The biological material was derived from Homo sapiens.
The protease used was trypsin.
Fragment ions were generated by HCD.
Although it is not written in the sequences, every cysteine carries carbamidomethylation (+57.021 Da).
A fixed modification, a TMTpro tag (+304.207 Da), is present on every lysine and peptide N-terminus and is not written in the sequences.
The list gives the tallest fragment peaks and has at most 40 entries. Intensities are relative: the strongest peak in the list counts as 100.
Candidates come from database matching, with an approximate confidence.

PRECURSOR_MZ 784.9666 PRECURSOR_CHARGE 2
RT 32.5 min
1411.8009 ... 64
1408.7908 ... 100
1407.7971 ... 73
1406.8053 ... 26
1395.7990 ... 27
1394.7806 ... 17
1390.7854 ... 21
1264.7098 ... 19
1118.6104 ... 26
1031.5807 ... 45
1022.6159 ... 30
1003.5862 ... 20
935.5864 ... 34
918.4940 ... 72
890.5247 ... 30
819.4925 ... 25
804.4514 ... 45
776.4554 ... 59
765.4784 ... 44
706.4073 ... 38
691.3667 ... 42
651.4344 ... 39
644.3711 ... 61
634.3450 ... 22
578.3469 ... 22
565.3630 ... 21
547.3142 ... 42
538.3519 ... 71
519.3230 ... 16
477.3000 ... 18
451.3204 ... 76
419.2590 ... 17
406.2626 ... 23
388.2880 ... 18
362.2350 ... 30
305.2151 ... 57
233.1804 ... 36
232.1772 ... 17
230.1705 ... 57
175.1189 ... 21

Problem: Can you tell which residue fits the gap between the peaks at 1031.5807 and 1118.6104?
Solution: The peaks are 87.0297 apart, matching serine (S) with residue mass 87.0320.

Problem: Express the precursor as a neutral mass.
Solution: 1567.919 Da, from (m/z − 1.00728) × 2.

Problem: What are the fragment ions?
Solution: 451.3204 is y1 +K, 538.3519 is y2 +S, 651.4344 is y3 +L, 765.4784 is y4 +N, 935.5864 is y6 +GL, 1022.6159 is y7 +S, 362.2350 is b1 +G, 419.2590 is b2 +G, 547.3142 is b3 +Q, 634.3450 is b4 +S, 691.3667 is b5 +G, 804.4514 is b6 +L, 918.4940 is b7 +N, 1031.5807 is b8 +L, 1118.6104 is b9 +S, 519.3230 is a3, 1003.5862 is a8, 776.4554 is precursor-NH3^2+, 305.2151 is cleaved tag

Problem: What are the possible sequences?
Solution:
1. GGQSGLNLSK (prob. 99%)

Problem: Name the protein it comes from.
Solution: Lymphoid-specific helicase (HELLS, Q9NRZ9), residues 754 to 763.